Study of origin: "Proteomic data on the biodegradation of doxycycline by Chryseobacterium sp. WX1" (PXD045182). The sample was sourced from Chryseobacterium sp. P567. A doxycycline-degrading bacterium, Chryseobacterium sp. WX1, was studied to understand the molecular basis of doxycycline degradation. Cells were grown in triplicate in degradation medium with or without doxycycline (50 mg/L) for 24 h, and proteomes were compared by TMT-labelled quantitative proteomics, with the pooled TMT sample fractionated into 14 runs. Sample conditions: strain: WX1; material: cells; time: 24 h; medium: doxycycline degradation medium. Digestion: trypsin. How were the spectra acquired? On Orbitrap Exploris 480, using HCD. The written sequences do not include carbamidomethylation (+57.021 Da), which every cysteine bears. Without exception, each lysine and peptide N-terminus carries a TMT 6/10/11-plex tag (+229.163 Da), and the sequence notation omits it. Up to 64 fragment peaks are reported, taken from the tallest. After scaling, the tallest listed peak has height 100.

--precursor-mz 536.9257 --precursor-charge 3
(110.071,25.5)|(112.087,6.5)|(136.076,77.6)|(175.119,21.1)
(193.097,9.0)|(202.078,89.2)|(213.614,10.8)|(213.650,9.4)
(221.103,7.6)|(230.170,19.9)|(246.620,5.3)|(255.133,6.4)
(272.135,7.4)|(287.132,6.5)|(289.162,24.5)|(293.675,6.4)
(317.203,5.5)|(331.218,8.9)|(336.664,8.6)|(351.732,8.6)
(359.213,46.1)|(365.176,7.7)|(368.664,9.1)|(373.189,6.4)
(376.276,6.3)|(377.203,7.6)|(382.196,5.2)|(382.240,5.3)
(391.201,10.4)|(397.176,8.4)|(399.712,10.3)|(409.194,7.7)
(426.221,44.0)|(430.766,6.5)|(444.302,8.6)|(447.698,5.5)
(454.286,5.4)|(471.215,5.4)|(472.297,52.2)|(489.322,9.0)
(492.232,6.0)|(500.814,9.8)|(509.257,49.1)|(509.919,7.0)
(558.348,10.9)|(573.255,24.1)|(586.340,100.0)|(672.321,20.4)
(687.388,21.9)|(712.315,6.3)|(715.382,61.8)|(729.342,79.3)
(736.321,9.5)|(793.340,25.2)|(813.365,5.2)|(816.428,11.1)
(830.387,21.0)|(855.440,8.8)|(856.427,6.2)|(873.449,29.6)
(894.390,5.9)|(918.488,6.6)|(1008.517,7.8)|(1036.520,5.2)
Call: ELNETGYM[Oxidation]HNR
P(correct): 0.99
Next best: none found
Modifications: oxidation on M8
Molecular formula: C64[13C]4H106N19[15N]O23S
Bonds covered: 10 of 10
Annotation: 586.340 b3, 729.342 y6-64, 136.076 immonium Y, 715.382 b4, 472.297 b2, 509.257 y4-64, 359.213 b1, 426.221 y3, 873.449 b6, 110.071 immonium H, 793.340 y6, 289.162 y2, 573.255 y4, 687.388 a4, 175.119 y1, 830.387 y7-64, 672.321 y5-64, 230.170 whole tag, 816.428 b5, 558.348 a3, 213.614 y3^2, 736.321 y5, 368.664 y5^2, 331.218 a1, 855.440 b6-18, 444.302 a2, 336.664 y5-64^2, 397.176 y6^2, 1008.517 a7, 409.194 y3-17, 365.176 y6-64^2, 272.135 y2-17, 287.132 y4^2, 112.087 immonium R-17, 255.133 y4-64^2, 856.427 b6-17, 894.390 y7, 447.698 y7^2, 454.286 b2-18, 1036.520 b7